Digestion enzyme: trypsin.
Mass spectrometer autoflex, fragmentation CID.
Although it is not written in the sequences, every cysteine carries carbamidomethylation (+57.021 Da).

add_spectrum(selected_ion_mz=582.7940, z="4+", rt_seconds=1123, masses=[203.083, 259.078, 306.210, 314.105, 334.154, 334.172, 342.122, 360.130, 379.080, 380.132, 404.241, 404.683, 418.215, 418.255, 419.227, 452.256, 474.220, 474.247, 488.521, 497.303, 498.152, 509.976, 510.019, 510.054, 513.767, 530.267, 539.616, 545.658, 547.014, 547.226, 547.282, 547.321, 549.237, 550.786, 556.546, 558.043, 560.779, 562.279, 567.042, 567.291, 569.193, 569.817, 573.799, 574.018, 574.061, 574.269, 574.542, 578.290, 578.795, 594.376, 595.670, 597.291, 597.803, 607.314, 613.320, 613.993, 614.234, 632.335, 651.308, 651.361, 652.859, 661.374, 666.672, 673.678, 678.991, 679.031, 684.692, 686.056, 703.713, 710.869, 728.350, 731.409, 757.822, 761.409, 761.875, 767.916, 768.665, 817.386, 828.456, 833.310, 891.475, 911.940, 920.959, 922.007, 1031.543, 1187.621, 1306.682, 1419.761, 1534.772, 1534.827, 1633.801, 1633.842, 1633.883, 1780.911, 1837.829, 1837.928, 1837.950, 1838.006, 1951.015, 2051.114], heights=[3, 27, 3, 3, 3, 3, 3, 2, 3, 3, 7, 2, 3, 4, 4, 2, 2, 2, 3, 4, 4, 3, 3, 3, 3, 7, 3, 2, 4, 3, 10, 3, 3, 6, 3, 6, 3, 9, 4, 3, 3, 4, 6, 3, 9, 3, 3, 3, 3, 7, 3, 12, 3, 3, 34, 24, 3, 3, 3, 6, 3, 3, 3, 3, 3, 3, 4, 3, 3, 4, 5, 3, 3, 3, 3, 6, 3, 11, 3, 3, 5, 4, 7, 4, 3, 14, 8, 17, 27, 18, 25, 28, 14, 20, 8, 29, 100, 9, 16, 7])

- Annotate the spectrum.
  547.282 = y4, 597.291 = y9²⁺, 1306.682 = y10 +L, 1419.761 = y11 +L, 1534.772 = y12 +D, 1633.842 = y13 +V, 1780.911 = y14 +F, 1837.950 = y15 +G, 613.320 = y15³⁺, 1951.015 = y16 +L, 684.692 = y17³⁺ +T, 530.267 = y4-NH3, 259.078 = b2-H2O, 578.290 = precursor-H2O⁴⁺, 419.227 = internal TLGF

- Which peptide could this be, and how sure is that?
  EM(+15.99)TLGFVDLLRDDFIEKDR
ID confidence: 0.98

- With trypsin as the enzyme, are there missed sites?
  The missed-cleavage count is 2, with no cut after R11 and K17.

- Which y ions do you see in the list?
  y4, y9, y10, y11, y12, y13, y14, y15, y16 and y17.

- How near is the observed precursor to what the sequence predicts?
  m/z (calc) = 582.7940; error = +0.1 ppm.